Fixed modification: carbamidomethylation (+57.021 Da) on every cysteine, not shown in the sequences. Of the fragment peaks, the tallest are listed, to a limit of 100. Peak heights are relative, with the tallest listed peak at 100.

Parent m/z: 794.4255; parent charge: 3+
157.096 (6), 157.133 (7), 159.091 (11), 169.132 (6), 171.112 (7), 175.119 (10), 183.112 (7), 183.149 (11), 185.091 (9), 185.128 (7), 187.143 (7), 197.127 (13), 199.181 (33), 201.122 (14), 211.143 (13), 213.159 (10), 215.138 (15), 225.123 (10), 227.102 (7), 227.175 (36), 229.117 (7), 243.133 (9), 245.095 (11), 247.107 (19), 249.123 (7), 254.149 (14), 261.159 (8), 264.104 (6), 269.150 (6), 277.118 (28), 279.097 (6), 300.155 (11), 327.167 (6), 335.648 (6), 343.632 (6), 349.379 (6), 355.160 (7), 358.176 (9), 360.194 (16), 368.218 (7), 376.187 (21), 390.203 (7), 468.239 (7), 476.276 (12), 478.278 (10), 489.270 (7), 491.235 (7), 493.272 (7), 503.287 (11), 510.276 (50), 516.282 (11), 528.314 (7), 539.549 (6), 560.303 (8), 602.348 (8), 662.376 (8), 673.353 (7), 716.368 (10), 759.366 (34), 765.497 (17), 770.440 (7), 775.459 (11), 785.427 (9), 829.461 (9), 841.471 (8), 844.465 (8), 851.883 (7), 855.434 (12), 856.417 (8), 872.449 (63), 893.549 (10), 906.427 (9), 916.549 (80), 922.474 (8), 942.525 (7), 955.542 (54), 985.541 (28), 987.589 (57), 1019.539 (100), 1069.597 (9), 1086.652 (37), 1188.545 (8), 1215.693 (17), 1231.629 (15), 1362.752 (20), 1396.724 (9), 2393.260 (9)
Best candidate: SPLAFNEIIYTLPM(+15.99)LSVLTDK (almost certain)
PTMs: oxidation on M14 | Formula: C110H177N23O33S | Monoisotopic mass: 2380.2600 Da | Share of listed intensity explained: 35% | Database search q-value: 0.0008 | Protein: leucine--tRNA ligase (LOC107805395, A0A1S4B7I8) | Measured neutral mass: 2380.255 Da | Order taken from the database: S1-P2, L3-F5, N6-E7, Y10-L12, S16-V17, L18-K21
Assigned peaks: {"157.096": "a2", "185.091": "b2", "476.276": "y4", "478.278": "y9-CH4SO++", "510.276": "y9++", "516.282": "b5", "662.376": "y6", "759.366": "b7", "775.459": "y7", "855.434": "b8-NH3", "872.449": "b8", "922.474": "y8", "955.542": "y9-CH4SO", "985.541": "b9", "1019.539": "y9", "1231.629": "b11-H2O", "1362.752": "b12", "1396.724": "y12"}
Another precursor seems to contribute: LLFEVAPLGFLIEK, charge 2, m/z 794.97; its peaks: b2 227.175, b4 503.287, b7 770.440, y8 916.549, y9 987.589, y10 1086.652, y11 1215.693

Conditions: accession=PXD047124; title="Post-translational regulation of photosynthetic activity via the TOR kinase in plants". The material is from Nicotiana benthamiana. The sample: material: leaf; treatment: biotin labelling; time: 2 h; extract: streptavidin enrichment of biotinylated proteins. The sample was digested using trypsin. The peptide ions were fragmented by HCD; the mass spectrometer was Q Exactive.